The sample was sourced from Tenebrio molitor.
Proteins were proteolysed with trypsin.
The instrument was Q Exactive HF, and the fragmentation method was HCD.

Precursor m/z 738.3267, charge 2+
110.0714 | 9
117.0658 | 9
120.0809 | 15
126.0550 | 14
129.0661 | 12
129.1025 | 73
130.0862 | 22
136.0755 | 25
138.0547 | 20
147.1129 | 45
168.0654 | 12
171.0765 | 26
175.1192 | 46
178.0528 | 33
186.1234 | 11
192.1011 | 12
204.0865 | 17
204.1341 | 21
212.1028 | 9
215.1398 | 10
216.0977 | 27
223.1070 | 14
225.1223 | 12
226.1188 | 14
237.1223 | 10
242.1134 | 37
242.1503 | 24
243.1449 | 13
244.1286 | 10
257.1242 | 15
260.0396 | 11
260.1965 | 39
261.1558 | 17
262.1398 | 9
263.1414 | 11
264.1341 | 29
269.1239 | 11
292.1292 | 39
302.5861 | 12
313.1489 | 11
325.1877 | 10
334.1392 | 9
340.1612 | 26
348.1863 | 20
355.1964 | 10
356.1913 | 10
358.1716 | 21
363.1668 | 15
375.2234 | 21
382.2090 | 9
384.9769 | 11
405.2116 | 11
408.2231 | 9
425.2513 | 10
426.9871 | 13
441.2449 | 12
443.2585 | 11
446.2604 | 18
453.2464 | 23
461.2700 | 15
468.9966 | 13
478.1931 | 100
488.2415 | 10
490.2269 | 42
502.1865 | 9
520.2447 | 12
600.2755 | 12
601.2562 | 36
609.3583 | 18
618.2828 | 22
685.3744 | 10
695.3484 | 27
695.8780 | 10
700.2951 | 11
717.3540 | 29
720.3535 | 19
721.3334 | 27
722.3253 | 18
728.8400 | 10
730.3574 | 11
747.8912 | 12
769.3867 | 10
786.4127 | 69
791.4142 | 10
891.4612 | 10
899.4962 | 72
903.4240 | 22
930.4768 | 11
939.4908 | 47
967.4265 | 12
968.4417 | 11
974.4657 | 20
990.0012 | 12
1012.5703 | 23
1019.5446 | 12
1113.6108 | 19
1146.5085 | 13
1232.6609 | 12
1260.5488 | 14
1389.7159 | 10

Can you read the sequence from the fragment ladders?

The precursor ion at m/z 738.3267 carries charge 2+, so its neutral mass is 1474.639 Da.

y series from the C-terminal end, starting value H2O + H+ (19.018):
y1 147.1129: +128.0951 = K
y2 204.1341: +57.0212 = G
y? 490.2269: +286.0928 = residues not identified by this step
y? 618.2828: +128.0559 = Q
y? 717.3540: +99.0712 = V
y? 903.4240: +186.0700 = W
y? 974.4657: +71.0417 = A
y? 1146.5085: +172.0428 = a gap, perhaps D + G
y? 1260.5488: +114.0403 = N
From the last y ion to the whole peptide (MH+): 215.10 = a gap, perhaps N + T, or Q + S

b ions, from the N-terminus, starting at a proton (1.007):
b1 129.0661: +128.0588 = A with the terminal +57.02
b2 216.0977: +87.0316 = S
b? 502.1865: +286.0888 = residues not identified by this step

Together the steps give [+57.0215]-ASN[172.0428 Da]AWVQ[286.0928 Da]GK, with each open stretch written as its mass.

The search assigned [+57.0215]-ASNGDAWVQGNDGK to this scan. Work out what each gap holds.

- GD: calculated 172.048, observed 172.0428
- GND: calculated 286.091, observed 286.0928
Total: 1474.644 Da calculated, 1474.639 Da from the precursor.

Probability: 85%
Marked peaks: [(129.0661, "b(1)"), (129.1025, "y(1)-H2O"), (130.0862, "y(1)-NH3"), (147.1129, "y(1)"), (186.1234, "y(2)-H2O"), (204.1341, "y(2)"), (216.0977, "b(2)"), (490.2269, "y(5)"), (502.1865, "b(5)"), (600.2755, "y(6)-H2O"), (601.2562, "y(6)-NH3"), (618.2828, "y(6)"), (717.3540, "y(7)"), (903.4240, "y(8)"), (974.4657, "y(9)"), (1146.5085, "y(11)"), (1260.5488, "y(12)")]